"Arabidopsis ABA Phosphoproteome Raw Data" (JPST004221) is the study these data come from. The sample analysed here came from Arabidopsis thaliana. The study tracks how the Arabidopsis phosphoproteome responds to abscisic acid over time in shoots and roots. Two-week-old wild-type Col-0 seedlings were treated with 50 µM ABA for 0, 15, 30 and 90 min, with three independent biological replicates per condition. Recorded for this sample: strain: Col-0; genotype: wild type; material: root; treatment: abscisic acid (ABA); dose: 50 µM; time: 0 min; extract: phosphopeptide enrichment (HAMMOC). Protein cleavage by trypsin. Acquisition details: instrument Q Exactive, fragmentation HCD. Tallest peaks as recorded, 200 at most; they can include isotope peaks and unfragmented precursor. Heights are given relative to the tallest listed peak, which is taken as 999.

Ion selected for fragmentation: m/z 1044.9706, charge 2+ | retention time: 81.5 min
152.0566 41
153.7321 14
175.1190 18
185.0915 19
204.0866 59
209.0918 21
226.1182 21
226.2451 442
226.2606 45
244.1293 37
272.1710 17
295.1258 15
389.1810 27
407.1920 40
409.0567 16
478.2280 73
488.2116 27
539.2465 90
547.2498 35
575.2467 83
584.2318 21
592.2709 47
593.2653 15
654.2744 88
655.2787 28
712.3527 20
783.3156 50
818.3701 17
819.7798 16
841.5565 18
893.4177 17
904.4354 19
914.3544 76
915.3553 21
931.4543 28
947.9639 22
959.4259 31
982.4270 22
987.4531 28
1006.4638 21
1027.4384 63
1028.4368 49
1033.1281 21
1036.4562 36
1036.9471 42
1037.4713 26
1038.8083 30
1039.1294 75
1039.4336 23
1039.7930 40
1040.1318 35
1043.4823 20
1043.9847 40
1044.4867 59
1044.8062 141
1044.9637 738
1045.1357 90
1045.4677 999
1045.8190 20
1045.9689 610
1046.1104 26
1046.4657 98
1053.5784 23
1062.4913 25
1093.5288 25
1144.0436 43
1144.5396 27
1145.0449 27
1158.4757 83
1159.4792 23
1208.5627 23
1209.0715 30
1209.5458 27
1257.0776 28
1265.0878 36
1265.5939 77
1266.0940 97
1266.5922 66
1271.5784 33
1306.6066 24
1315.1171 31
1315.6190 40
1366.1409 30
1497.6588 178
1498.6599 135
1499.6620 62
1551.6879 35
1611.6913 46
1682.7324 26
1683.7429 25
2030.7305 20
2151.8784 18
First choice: DKYANPEIMIMEN(+0.98)GYGDK (prob. 0.99)
Chemical formula: C90H137N21O32S2; Calculated mass: 2087.9180 Da; Error: +4.1 ppm; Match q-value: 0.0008; Neutral mass: 2087.927 Da
Explained peaks:
226.1182 b2-H2O
244.1293 b2
389.1810 b3-H2O
407.1920 b3
478.2280 b4
539.2465 y5
575.2467 b5-NH3
592.2709 b5
654.2744 y6
655.2787 y6 iso1
783.3156 y7
818.3701 b7
914.3544 y8
915.3553 y8 iso1
931.4543 b8
987.4531 y17++
1027.4384 y9
1028.4368 y9 iso1
1036.4562 precursor-NH3++
1044.9637 precursor++
1045.4677 precursor++ iso1
1045.9689 precursor++ iso2
1046.4657 precursor++ iso3
1062.4913 b9
1158.4757 y10
1159.4792 y10 iso1
1271.5784 y11
1306.6066 b11
1497.6588 y13
1498.6599 y13 iso1
1499.6620 y13 iso2
1611.6913 y14
1682.7324 y15
1683.7429 y15 iso1